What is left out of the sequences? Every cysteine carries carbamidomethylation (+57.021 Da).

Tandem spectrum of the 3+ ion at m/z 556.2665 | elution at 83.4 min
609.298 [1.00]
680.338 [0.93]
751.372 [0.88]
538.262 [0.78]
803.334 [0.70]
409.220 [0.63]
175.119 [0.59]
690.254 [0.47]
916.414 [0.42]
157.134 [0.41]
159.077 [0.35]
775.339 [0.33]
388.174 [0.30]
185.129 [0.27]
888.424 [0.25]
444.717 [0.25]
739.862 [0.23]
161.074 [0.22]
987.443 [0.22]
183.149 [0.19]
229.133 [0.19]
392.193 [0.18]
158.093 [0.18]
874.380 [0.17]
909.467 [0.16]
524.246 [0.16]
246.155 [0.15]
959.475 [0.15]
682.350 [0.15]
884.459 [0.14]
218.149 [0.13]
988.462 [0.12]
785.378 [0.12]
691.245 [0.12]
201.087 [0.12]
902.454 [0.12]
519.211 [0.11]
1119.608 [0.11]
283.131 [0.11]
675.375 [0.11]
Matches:
  GMN(deam)DRDLLAAAEYAR | very strong, 99%
Formula: C69H111N21O25S
Explained intensity: 76%
From protein: Soluble lytic murein transglycosylase (Rmet_0176, Q1LS14)
Taxon: Cupriavidus metallidurans
Ion assignments:
609.298 [1.00] [y5]
680.338 [0.93] [y6]
751.372 [0.88] [y7]
538.262 [0.78] [y4]
803.334 [0.70] [b7]
409.220 [0.63] [y3]
175.119 [0.59] [y1]
690.254 [0.47] [b6]
916.414 [0.42] [b8]
157.134 [0.41] [internal-LA-CO]
159.077 [0.35] [?]
775.339 [0.33] [a7]
388.174 [0.30] [?]
185.129 [0.27] [internal-LA]
888.424 [0.25] [a8]
444.717 [0.25] [?]
739.862 [0.23] [y13++]
161.074 [0.22] [a2]
987.443 [0.22] [b9]
183.149 [0.19] [?]
229.133 [0.19] [y2-NH3]
392.193 [0.18] [y3-NH3]
158.093 [0.18] [y1-NH3]
874.380 [0.17] [?]
909.467 [0.16] [?]
524.246 [0.16] [?]
246.155 [0.15] [y2]
959.475 [0.15] [?]
682.350 [0.15] [y12++]
884.459 [0.14] [?]
218.149 [0.13] [?]
988.462 [0.12] [?]
785.378 [0.12] [?]
691.245 [0.12] [?]
201.087 [0.12] [internal-AE]
902.454 [0.12] [?]
519.211 [0.11] [?]
1119.608 [0.11] [?]
283.131 [0.11] [?]
675.375 [0.11] [?]

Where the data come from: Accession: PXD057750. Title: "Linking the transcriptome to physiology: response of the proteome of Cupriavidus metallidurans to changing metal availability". Species sampled: Cupriavidus metallidurans CH34. Sample conditions: medium: Tris-buffered mineral salt medium with sodium gluconate. Digest: trypsin. Peptides were fragmented with HCD and the spectra were recorded on Orbitrap Exploris 480.